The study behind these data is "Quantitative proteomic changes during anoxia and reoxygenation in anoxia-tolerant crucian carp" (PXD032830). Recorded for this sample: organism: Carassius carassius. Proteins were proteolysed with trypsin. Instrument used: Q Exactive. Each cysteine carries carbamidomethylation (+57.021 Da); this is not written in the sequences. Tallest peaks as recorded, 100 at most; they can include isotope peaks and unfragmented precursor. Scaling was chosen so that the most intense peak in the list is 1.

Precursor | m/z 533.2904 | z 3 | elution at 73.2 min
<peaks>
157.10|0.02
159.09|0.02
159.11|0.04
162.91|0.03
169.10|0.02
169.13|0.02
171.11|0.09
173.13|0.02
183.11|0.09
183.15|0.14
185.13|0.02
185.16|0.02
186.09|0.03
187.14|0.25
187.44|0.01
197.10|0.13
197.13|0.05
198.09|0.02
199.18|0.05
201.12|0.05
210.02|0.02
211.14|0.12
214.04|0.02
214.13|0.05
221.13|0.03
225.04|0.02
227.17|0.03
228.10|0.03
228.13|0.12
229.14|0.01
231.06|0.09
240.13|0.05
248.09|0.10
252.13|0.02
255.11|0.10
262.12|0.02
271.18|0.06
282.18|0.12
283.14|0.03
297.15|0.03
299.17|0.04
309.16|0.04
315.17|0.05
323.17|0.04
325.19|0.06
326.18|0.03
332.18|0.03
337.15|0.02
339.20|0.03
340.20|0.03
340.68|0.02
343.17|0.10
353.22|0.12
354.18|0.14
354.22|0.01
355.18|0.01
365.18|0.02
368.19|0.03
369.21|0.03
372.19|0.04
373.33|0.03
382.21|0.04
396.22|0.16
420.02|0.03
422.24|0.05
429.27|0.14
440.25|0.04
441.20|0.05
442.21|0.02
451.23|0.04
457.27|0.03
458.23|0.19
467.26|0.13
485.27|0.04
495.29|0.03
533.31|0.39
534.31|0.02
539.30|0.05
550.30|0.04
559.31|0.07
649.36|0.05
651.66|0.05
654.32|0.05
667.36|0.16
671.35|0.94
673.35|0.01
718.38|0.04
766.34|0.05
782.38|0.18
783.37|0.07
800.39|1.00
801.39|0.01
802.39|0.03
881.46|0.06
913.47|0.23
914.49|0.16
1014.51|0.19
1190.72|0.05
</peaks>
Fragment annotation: {"171.11": "b(2)", "173.13": "int(VT-28)", "183.11": "int(VT-18)", "183.15": "int(PL-28)", "186.09": "int(GGA)", "201.12": "int(VT)", "211.14": "int(PL)", "214.13": "int(GR)", "228.13": "b(3)", "229.14": "b(3) iso1", "231.06": "y(2)-17", "248.09": "y(2)", "271.18": "a(4)", "299.17": "b(4)", "325.19": "int(PLN)", "343.17": "int(EGR)", "368.19": "b(5)-18", "441.20": "y(4)-17", "442.21": "y(4)-17 iso1", "458.23": "y(4)", "467.26": "b(6)-18", "485.27": "b(6)", "654.32": "y(6)-17", "671.35": "y(6)", "782.38": "y(7)-18", "783.37": "y(7)-17", "800.39": "y(7)", "801.39": "y(7) iso1", "913.47": "y(8)", "1014.51": "y(9)"}
First choice: LGGASVVTLEGRPLND (near certain, 99%)
PTMs: none
Calculated monoisotopic mass: 1596.8471 Da
Explained intensity: 54%